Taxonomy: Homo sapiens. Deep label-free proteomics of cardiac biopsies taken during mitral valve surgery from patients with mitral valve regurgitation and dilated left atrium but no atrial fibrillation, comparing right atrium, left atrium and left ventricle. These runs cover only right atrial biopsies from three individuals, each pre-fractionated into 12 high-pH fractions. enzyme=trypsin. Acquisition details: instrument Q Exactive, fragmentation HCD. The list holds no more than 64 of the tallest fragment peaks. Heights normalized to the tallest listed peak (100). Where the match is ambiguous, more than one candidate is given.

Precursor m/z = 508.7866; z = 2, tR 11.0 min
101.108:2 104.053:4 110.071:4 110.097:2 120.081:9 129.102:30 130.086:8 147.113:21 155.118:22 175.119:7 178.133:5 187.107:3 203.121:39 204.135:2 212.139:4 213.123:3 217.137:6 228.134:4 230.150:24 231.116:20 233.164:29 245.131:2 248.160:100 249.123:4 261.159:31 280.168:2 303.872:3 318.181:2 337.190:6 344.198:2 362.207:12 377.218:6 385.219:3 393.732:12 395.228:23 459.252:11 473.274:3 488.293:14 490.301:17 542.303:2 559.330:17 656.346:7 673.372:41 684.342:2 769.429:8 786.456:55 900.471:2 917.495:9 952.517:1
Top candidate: VMLNAGQKR [99%]
Theoretical neutral mass: 1015.5597 Da
Neutral mass: 1015.559 Da
Residues the ladder does not order: G6-K8
Peaks accounted for: 175.119 is y1; 488.293 is y4; 559.330 is y5; 280.168 is y5^2; 673.372 is y6; 337.190 is y6^2; 786.456 is y7; 393.732 is y7^2; 917.495 is y8; 459.252 is y8^2; 231.116 is b2; 344.198 is b3; 542.303 is y5-NH3; 656.346 is y6-NH3; 769.429 is y7-NH3; 385.219 is y7-NH3^2; 900.471 is y8-NH3; 203.121 is a2; 217.137 is int ML-CO; 228.134 is int LN; 245.131 is int ML; 101.108 is immonium K; 104.053 is immonium M